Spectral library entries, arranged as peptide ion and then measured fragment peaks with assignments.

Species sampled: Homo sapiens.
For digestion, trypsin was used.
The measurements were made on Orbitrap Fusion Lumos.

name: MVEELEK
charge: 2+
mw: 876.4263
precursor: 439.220
Mz: [102.054, 110.071, 118.032, 120.080, 122.080, 129.102, 130.086, 136.075, 147.113, 178.338, 183.148, 203.101, 211.143, 215.138, 231.116, 240.133, 243.133, 258.144, 259.111, 276.155, 326.170, 331.171, 342.147, 344.181, 360.158, 389.239, 430.213, 443.195, 471.190, 473.223, 489.198, 500.272, 518.281, 584.273, 601.318, 619.328, 713.312, 714.404, 732.411]
y: [2, 1, 42, 2, 1, 8, 8, 1, 12, 1, 2, 2, 1, 2, 100, 3, 3, 10, 17, 11, 2, 2, 2, 8, 4, 11, 8, 1, 6, 3, 3, 3, 5, 2, 1, 47, 1, 1, 5]
ann: ["E immonium", null, null, null, null, "y1-H2O", "y1-NH3", null, "y1", null, null, null, null, "int. EL-CO", "b2", null, "int. EL", "y2-H2O", null, "y2", null, null, "b3-H2O", null, "b3", "y3", "precursor-H2O 2+", null, "b4-H2O", null, "b4", "y4-H2O", "y4", "b5-H2O", null, null, "b6-H2O", null, null]
Confidence: very strong

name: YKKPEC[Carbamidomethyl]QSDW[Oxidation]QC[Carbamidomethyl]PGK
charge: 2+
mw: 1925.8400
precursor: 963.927
Mz: [129.102, 136.075, 138.054, 147.112, 168.065, 173.092, 175.087, 186.124, 195.086, 204.086, 204.134, 226.155, 247.143, 257.197, 275.138, 283.176, 292.165, 301.186, 331.139, 387.133, 402.250, 420.261, 443.209, 444.193, 461.215, 515.193, 589.276, 717.253, 754.293, 791.349, 799.404, 809.345, 809.844, 814.343, 818.347, 882.895, 899.888, 906.373, 907.396, 936.339, 946.453, 946.973, 949.459, 949.967, 954.925, 955.427, 993.408, 1009.531, 1047.392, 1121.465, 1136.508, 1137.490, 1207.416, 1281.494, 1335.487, 1355.620, 1410.544, 1466.631, 1490.584, 1507.592, 1535.661, 1626.667, 1628.681, 1635.671]
y: [100, 5, 4, 5, 3, 2, 3, 2, 4, 4, 9, 3, 7, 9, 9, 5, 38, 66, 3, 3, 4, 11, 2, 5, 15, 3, 3, 4, 9, 14, 4, 4, 5, 3, 28, 4, 2, 2, 2, 2, 3, 3, 3, 5, 4, 12, 9, 8, 6, 3, 6, 3, 6, 7, 4, 2, 3, 5, 4, 61, 4, 9, 2, 4]
ann: ["y1-H2O", "Y immonium", null, "y1", null, null, null, "y2-H2O", null, null, "y2", "int. KP", null, "int. KK", "b2-NH3", "y3-H2O", "b2", "y3", "int. W[Oxidation]Q", "int. PEC[Carbamidomethyl]", "b3-H2O", "b3", "y4-H2O", "y4-NH3", "y4", "int. PEC[Carbamidomethyl]Q", "y5", "int. PEC[Carbamidomethyl]QSD", "y12 2+", "y6", null, "y13-H2O 2+", "y13-H2O 2+ M+1", null, "y13 2+", null, null, "y7", null, null, null, null, null, null, "precursor-H2O 2+", null, "y8", null, null, "y9", "b9", null, null, "y10", null, null, "y11", "b11", null, "y12", null, "b12", null, "y13"]
Confidence: strong

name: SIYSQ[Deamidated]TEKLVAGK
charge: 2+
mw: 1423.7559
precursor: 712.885
Mz: [129.102, 130.086, 136.076, 147.113, 173.128, 175.118, 178.053, 178.338, 186.123, 201.123, 204.134, 210.025, 215.139, 223.108, 243.134, 251.102, 275.171, 284.125, 362.136, 364.187, 374.241, 457.205, 487.319, 487.780, 528.239, 531.298, 541.213, 544.261, 592.239, 603.821, 612.826, 615.417, 642.381, 656.236, 669.370, 672.877, 686.453, 688.353, 703.867, 705.328, 744.455, 769.313, 787.415, 818.412, 845.511, 851.413, 856.542, 857.544, 882.400, 950.477, 974.556, 984.607, 997.434, 1020.458, 1021.512, 1043.568, 1051.532, 1061.581, 1084.458, 1119.541, 1150.599, 1183.519, 1206.624, 1224.645]
y: [15, 6, 55, 10, 100, 4, 13, 6, 4, 45, 21, 8, 23, 7, 18, 8, 29, 5, 5, 12, 10, 8, 9, 6, 8, 20, 7, 5, 7, 12, 57, 10, 4, 14, 5, 5, 4, 4, 9, 4, 10, 9, 7, 5, 20, 8, 5, 7, 4, 10, 15, 5, 7, 11, 6, 5, 11, 46, 17, 6, 6, 9, 4, 45]
ann: ["y1-H2O", "y1-NH3", "Y immonium", "y1", "a2", null, null, null, "y2-H2O", "b2", "y2", null, null, "int. YS-CO", null, "int. YS", "y3", null, null, "b3", "y4", null, "y5", "y9 2+", null, "y10 2+", null, null, null, "y11-H2O 2+", "y11 2+", "y6", null, null, "y12 2+", null, null, null, null, null, "y7", null, null, null, "y8", null, null, null, null, null, "y9", null, null, null, null, "y10-H2O", "b9", "y10", null, null, "b10", null, "y11-H2O", "y11"]
Confidence: very strong